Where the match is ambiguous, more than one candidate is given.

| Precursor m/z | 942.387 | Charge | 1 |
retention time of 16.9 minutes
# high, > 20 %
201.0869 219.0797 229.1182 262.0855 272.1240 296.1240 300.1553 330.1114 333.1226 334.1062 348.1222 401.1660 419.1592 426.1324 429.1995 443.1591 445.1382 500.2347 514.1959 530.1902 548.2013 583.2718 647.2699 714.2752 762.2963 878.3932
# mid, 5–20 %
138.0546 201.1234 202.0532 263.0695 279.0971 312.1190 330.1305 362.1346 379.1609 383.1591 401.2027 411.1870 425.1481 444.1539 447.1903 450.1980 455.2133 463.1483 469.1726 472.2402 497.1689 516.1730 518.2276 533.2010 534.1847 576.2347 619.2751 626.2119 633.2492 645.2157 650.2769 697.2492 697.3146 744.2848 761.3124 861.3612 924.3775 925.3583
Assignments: 296.1240 y2 +NY; 443.1591 y3 +M(+15.99); 514.1959 y4 +A; 714.2752 y6 +AE; 229.1182 b2 +VE; 300.1553 b3 +A; 429.1995 b4 +E; 500.2347 b5 +A; 647.2699 b6 +M(+15.99); 761.3124 b7 +N; 379.1609 y3-64; 425.1481 y3-18; 450.1980 y4-64; 497.1689 y4-17; 626.2119 y5-17; 650.2769 y6-64; 697.2492 y6-17; 411.1870 b4-18; 583.2718 b6-64; 697.3146 b7-64; 744.2848 b7-17; 201.1234 a2; 401.2027 a4; 472.2402 a5; 619.2751 a6; 878.3932 prec-64; 924.3775 prec-18; 925.3583 prec-17; 272.1240 int(AEA); 312.1190 int(EAE-18); 330.1114 int(EAM(+15.99)-18); 330.1305 int(EAE); 333.1226 int(AM(+15.99)N); 348.1222 int(EAM(+15.99)); 401.1660 int(EAEA); 419.1592 int(AEAM(+15.99))
Suggested sequence: VEAEAM(+15.99)NY, 0.99
Modifications: oxidation on M6
Formula: C39H59N9O16S
Calculated monoisotopic mass: 941.3800 Da
Matched intensity: 61%
Cleavages seen: 6 of 7
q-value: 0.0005

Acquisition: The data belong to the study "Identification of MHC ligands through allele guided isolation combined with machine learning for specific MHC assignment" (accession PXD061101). The material is from Homo sapiens. Recorded for this sample: strain: LP-1; material: cell line MHC class I immunopeptides; extract: 35% acetonitrile C18 elution. Measurement was carried out with no protease digestion. Note that the data were acquired on Q Exactive with HCD fragmentation.